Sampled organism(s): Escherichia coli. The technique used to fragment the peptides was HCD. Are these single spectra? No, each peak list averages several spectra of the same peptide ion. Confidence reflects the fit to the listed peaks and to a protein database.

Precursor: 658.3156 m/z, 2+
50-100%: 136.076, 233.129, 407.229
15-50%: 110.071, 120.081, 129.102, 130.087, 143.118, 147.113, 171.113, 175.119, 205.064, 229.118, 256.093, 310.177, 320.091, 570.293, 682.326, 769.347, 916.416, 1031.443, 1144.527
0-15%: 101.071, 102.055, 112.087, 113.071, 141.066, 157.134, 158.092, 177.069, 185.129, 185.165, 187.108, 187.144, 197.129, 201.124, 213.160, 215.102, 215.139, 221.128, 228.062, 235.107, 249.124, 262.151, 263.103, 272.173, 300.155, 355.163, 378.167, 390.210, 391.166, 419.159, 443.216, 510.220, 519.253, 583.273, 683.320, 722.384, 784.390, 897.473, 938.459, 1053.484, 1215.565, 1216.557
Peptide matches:
1. M[+15.9949]GDVIDVYPYK | firm
Modified residues: oxidation on M1
Molecular formula: C60H90N12O19S
Intensity explained: 43%
Annotation: 129.10 (y1-H2O); 130.09 (y1-NH3); 136.08 (immonium Y); 141.07 (b2-CH4SO); 147.11 (y1); 177.07 (a2); 205.06 (b2); 256.09 (b3-CH4SO); 310.18 (y2); 320.09 (b3); 355.16 (b4-CH4SO); 378.17 (internal DVY); 391.17 (a4); 407.23 (y3); 419.16 (b4); 443.22 (internal DVID); 570.29 (y4); 583.27 (b6-CH4SO); 784.39 (y6); 897.47 (y7)